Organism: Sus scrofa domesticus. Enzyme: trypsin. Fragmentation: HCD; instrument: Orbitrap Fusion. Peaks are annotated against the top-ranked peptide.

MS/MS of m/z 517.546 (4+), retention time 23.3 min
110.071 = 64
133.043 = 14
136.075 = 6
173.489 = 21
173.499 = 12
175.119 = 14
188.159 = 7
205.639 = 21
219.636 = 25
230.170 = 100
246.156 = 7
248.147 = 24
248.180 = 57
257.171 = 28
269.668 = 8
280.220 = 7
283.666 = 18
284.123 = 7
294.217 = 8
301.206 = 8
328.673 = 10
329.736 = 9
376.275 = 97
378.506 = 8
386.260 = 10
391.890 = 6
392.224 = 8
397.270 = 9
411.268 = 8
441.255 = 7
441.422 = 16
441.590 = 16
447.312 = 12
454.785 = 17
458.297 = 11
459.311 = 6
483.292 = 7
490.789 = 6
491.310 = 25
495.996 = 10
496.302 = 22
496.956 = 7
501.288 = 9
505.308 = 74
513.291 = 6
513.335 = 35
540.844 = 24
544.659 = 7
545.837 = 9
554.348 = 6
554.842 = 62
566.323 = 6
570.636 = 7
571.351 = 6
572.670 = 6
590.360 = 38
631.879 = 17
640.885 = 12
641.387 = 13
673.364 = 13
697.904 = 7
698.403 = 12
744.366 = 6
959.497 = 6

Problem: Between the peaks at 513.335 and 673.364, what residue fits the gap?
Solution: The separation is 160.029, consistent with cysteine (C) with carbamidomethylation at residue mass 160.031.

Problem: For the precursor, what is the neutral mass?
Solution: 2066.155 Da, found by subtracting 1.00728 from the m/z and multiplying the difference by 4.

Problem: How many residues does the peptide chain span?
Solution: It has 12 residues.

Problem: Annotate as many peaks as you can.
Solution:
m/z 376.275: y1
m/z 513.335: y2
m/z 257.171: y2++
m/z 673.364: y3
m/z 959.497: y6
m/z 294.217: b1++
m/z 329.736: b2++
m/z 411.268: b3++
m/z 454.785: b4++
m/z 505.308: b5++
m/z 554.842: b6++
m/z 590.360: b7++
m/z 640.885: b8++
m/z 697.904: b9++
m/z 328.673: y3-NH3++
m/z 545.837: b6-H2O++
m/z 631.879: b8-H2O++
m/z 513.291: parent-NH3++++
m/z 110.071: imm. H
m/z 133.043: imm. C(cam)
m/z 136.075: imm. Y
m/z 230.170: tag ion
m/z 641.387: b8++ M+1

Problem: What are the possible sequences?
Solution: (tmt)-K(tmt)AYSTVATNC(cam)HK(tmt)
ID confidence: confident
Other possibilities: none in contention